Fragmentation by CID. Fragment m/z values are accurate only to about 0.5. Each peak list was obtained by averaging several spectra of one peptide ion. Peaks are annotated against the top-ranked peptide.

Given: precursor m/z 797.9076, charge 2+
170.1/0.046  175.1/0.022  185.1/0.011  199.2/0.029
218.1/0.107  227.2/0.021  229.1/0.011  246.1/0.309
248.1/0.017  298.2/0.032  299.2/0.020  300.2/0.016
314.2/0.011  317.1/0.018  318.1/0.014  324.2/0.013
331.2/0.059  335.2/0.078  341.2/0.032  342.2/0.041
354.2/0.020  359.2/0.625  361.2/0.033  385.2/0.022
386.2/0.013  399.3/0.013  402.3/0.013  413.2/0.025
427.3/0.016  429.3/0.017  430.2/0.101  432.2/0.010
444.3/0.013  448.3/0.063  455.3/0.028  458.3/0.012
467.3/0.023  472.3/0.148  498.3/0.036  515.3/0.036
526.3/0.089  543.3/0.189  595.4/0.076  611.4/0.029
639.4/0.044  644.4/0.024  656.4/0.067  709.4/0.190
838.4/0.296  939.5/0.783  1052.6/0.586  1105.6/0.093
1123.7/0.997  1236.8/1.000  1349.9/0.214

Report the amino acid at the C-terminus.
Arginine, i.e. R.

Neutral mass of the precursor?
Mass (neutral) 1593.801 Da, computed as (m/z − 1.00728) × 2.

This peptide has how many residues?
13 residues.

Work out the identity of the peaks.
[(175.1, "y1"), (218.1, "a2"), (229.1, "b2-17"), (246.1, "b2"), (317.1, "y2-18"), (331.2, "a3"), (335.2, "y2"), (341.2, "b3-18"), (342.2, "b3-17"), (359.2, "b3"), (430.2, "y3-18"), (448.3, "y3"), (455.3, "b4-17"), (472.3, "b4"), (515.3, "a5"), (526.3, "b5-17"), (543.3, "b5"), (595.4, "y4"), (639.4, "b6-17"), (656.4, "b6"), (709.4, "y5"), (838.4, "y6"), (939.5, "y7"), (1052.6, "y8"), (1105.6, "y9-18"), (1123.7, "y9"), (1236.8, "y10"), (1349.9, "y11")]

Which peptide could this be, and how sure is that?
NMIIALTENFLC(+57.02)R, probability 0.99

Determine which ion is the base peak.
At m/z 1236.8 the ion is y10, which denotes the last 10 residues (IALTENFLCR), charge 1+.

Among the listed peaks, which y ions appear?
y1, y2, y3, y4, y5, y6, y7, y8, y9, y10 and y11.

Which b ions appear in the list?
b2, b3, b4, b5 and b6.

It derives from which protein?
UDP-glucuronosyltransferase 1A1 (Ugt1a1, Q64550), residues 214 to 226.